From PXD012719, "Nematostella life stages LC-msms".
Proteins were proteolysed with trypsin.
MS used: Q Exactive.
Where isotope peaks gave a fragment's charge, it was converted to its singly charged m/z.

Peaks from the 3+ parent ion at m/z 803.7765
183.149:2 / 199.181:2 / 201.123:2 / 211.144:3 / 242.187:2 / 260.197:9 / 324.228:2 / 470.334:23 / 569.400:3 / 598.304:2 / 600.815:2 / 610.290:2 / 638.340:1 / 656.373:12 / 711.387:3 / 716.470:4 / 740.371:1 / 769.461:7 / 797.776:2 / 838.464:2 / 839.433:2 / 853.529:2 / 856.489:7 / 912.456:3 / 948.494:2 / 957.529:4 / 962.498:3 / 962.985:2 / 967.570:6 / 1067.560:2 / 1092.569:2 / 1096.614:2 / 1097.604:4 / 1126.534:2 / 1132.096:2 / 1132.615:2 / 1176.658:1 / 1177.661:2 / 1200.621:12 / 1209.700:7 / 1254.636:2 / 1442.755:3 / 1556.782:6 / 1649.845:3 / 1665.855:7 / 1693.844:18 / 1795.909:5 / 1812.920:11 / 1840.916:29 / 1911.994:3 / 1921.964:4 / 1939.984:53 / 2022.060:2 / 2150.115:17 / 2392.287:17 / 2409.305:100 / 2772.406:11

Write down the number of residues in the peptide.
The peptide has 21 residues.

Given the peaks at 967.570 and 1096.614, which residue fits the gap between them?
The spacing of 129.044 matches glutamate (E), whose residue mass is 129.043.

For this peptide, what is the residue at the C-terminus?
K, that is, lysine.

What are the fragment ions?
int PL-CO (183.15) | int IS (201.12) | int PL (211.14) | y(2)-H2O (242.19) | y(2) (260.20) | int PLL (324.23) | y(4) (470.33) | y(5) (569.40) | b(11)^2 (600.82) | b(6) (656.37) | y(6) (716.47) | b(7) (769.46) | parent-H2O^3 (797.78) | y(7) (853.53) | b(8) (856.49) | b(16)-NH3^2 (912.46) | b(9) (957.53) | y(8) (967.57) | y(9) (1096.61) | b(20)^2 (1132.10) | b(11) (1200.62) | y(10) (1209.70) | b(13) (1442.76) | b(14) (1556.78) | a(15) (1665.86) | b(15) (1693.84) | a(16) (1812.92) | b(16) (1840.92) | a(17) (1911.99) | b(17)-H2O (1921.96) | b(17) (1939.98) | b(19) (2150.12) | parent (2409.31)

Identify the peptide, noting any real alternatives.
RLISADLSTQDLENHFVPLLK
Est. probability: 0.99

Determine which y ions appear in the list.
y2, y4, y5, y6, y7, y8, y9 and y10.

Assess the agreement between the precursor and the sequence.
The m/z calculates to 803.7761, so the error is +0.5 ppm.

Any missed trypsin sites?
1, after R1.